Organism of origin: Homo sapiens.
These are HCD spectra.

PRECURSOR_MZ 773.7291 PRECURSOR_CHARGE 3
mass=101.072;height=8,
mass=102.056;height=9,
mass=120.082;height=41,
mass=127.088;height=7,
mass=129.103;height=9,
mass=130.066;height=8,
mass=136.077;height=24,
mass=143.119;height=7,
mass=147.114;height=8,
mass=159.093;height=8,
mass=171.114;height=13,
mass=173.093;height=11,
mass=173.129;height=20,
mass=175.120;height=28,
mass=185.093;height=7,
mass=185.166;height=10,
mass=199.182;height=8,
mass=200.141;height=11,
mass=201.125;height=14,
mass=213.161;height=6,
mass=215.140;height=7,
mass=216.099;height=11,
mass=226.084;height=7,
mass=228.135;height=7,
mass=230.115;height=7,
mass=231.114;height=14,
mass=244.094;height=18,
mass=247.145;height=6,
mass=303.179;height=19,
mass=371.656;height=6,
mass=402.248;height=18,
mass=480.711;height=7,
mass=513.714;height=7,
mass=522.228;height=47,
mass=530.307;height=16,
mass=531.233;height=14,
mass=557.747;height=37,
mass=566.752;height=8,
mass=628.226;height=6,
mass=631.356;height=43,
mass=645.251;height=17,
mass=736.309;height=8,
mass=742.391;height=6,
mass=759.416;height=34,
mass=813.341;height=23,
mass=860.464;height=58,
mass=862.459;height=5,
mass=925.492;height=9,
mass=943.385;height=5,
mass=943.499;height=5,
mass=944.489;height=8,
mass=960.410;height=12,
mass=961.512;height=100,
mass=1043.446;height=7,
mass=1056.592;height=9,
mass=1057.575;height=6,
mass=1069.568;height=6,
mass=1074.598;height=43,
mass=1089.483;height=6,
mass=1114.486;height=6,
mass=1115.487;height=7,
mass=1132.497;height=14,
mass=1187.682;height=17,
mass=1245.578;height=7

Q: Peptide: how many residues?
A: Residues: 20.

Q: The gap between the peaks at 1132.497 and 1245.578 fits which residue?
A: The peaks are 113.081 apart, matching leucine or isoleucine (L/I) with residue mass 113.084.

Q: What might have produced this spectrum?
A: [Carbamyl]-NEDKDPAFTALLTTQTQVQR - very strong

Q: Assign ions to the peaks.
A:
y8+ 961.512
y7+ 860.464
b9-H2O++ 522.228
y9+ 1074.598
y5+ 631.356
Imm-F 120.082
b10-H2O++ 557.747
y6+ 759.416
y1+ 175.120
b7+ 813.341
y2+ 303.179
y3+ 402.248
b5+ 645.251
y10+ 1187.682
y4+ 530.307
b10+ 1132.497
b9++ 531.233
b8+ 960.410
internal TA 173.093
internal QV-CO 200.141
Imm-E 102.056
y9-H2O+ 1056.592
Imm-Q 101.072
y8-NH3+ 944.489
b10++ 566.752
internal TQ 230.115
b9-H2O+ 1043.446
b11+ 1245.578
b10-H2O+ isotope 1115.487
internal LT 215.140
internal QV 228.135
b8++ 480.711
b5-NH3+ 628.226
b6++ 371.656
b10-H2O+ 1114.486
y9-NH3+ 1057.575
y6-NH3+ 742.391
y8-H2O+ 943.499
b8-NH3+ 943.385